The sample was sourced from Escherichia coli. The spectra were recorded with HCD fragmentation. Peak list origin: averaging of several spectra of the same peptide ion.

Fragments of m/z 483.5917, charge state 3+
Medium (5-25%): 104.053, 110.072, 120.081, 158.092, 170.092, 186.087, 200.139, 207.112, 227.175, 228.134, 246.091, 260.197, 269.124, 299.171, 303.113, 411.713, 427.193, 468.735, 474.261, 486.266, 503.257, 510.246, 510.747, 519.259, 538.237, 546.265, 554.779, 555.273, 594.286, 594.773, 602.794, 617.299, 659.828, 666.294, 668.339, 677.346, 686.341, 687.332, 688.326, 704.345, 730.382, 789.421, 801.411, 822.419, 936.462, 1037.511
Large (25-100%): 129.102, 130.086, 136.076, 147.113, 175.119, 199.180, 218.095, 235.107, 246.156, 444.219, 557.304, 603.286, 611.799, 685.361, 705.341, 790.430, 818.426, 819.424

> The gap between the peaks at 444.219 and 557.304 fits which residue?
Subtraction gives 113.085, which matches the residue mass of leucine or isoleucine (L/I) (113.084).

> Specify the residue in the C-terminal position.
It is arginine (R).

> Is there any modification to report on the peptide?
No, there is none to report.

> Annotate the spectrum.
175.119	y1
444.219	y4
557.304	y5
685.361	y6
822.419	y7
411.713	y7++
936.462	y8
468.735	y8++
1037.511	y9
519.259	y9++
554.779	y10++
611.799	y11++
668.339	y12++
227.175	b2
158.092	y1-NH3
427.193	y4-NH3
510.747	y9-NH3++
546.265	y10-NH3++
602.794	y11-H2O++
603.286	y11-NH3++
659.828	y12-NH3++
199.180	a2
186.087	int. NA
200.139	int. IN-CO
228.134	int. IN
299.171	int. INA
110.072	immonium H
555.273	y10++ 13C

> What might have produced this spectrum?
{"IINATNHQLPGDR": "99%"}

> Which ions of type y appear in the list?
y1, y4, y5, y6, y7, y8, y9, y10, y11 and y12.

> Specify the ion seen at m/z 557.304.
m/z 557.304 is due to y5, that is, the last 5 residues (LPGDR), charge 1+.

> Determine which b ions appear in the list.
b2.